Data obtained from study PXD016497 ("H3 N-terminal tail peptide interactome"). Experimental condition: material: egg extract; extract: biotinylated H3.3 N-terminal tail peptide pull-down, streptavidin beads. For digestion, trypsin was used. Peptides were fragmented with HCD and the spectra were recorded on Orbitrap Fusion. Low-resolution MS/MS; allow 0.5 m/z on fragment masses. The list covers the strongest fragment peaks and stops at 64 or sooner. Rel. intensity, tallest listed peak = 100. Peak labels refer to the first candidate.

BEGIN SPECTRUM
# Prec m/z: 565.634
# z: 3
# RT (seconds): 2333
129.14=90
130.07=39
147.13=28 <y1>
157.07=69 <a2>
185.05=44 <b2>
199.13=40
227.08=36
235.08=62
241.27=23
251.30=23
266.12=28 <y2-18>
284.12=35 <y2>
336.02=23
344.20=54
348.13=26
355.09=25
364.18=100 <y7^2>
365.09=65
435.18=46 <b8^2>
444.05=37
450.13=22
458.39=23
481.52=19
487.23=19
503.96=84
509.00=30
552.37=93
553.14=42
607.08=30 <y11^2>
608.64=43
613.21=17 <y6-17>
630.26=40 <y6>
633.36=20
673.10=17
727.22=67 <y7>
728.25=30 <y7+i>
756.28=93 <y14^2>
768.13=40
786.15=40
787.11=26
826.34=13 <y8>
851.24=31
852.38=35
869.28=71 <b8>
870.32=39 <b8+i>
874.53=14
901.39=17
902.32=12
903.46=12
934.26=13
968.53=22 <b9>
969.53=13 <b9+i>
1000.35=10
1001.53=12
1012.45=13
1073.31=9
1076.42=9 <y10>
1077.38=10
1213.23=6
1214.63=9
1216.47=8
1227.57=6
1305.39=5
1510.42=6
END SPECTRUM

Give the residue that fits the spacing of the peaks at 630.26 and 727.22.
The gap equals 96.96 and corresponds to proline (P), which has a residue mass of 97.05.

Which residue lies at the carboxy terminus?
The residue is lysine (K).

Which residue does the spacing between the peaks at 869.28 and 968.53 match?
The match is valine (V): gap 99.25, residue mass 99.07.

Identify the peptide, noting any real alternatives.
1) ALALLHSYVPGSSDHK [0.99]

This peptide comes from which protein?
Gem-associated protein 5-like isoform X1 (LOC108710817, A0A8J1MKQ4), residues 1468 to 1483; number of other genes with the same peptide: 1.